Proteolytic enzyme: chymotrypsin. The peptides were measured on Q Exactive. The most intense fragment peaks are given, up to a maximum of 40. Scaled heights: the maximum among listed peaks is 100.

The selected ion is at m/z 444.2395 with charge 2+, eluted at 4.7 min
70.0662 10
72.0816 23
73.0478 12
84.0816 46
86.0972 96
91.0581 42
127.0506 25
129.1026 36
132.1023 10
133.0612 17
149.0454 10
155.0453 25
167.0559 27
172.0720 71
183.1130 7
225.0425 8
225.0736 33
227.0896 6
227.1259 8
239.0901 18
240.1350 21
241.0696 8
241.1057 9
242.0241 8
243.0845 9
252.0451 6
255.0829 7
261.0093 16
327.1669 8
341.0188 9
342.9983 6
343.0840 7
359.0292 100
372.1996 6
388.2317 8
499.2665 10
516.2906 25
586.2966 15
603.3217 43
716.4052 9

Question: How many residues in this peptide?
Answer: The peptide has 8 residues.

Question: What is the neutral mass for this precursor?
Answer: 886.464 Da, i.e. (m/z − 1.00728) × 2.

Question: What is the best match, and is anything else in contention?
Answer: GNLSQRVN - secure, 99%

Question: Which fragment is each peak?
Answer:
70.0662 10 ?
72.0816 23 imm(V)
73.0478 12 ?
84.0816 46 ?
86.0972 96 imm(L/I)
91.0581 42 ?
127.0506 25 ?
129.1026 36 ?
132.1023 10 ?
133.0612 17 y1
149.0454 10 ?
155.0453 25 b2-NH3
167.0559 27 ?
172.0720 71 b2
183.1130 7 ?
225.0425 8 ?
225.0736 33 ?
227.0896 6 ?
227.1259 8 ?
239.0901 18 ?
240.1350 21 ?
241.0696 8 ?
241.1057 9 ?
242.0241 8 ?
243.0845 9 ?
252.0451 6 ?
255.0829 7 ?
261.0093 16 ?
327.1669 8 ?
341.0188 9 ?
342.9983 6 ?
343.0840 7 ?
359.0292 100 ?
372.1996 6 int SQR
388.2317 8 y3
499.2665 10 y4-NH3
516.2906 25 y4
586.2966 15 y5-NH3
603.3217 43 y5
716.4052 9 y6

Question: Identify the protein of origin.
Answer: ATP synthase gamma chain (atpG, A0A0K2G6Y5), residues 54 to 61.

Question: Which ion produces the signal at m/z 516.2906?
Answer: mz=516.2906; ion=y4; description=the last 4 residues (QRVN), charge 1+